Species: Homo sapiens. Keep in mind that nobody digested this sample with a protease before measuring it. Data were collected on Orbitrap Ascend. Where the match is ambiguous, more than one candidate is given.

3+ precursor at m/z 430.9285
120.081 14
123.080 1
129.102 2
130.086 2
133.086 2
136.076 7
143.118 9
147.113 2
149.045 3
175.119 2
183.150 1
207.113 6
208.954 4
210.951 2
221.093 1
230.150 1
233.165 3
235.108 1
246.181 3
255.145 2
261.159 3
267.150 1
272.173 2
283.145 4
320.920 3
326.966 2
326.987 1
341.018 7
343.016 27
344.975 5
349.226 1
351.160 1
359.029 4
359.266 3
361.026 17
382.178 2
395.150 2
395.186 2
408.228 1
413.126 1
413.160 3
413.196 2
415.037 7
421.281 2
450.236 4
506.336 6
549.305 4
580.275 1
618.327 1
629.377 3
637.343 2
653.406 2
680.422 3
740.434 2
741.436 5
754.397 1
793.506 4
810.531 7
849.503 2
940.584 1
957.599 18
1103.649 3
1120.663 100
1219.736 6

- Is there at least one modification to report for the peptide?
  No modification to report.

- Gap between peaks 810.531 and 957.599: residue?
  The separation is 147.068, consistent with phenylalanine (F) at residue mass 147.068.

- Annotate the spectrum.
  175.119 = y1 | 272.173 = y2 | 349.226 = y6++ | 810.531 = y7 | 957.599 = y8 | 1120.663 = y9 | 1219.736 = y10 | 255.145 = y2-NH3 | 680.422 = y6-NH3 | 793.506 = y7-NH3 | 143.118 = a2 | 233.165 = internal-FL-CO | 261.159 = internal-FL | 120.081 = imm F | 136.076 = imm Y

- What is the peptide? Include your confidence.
  AVYFLGRLVPR - confident, 99%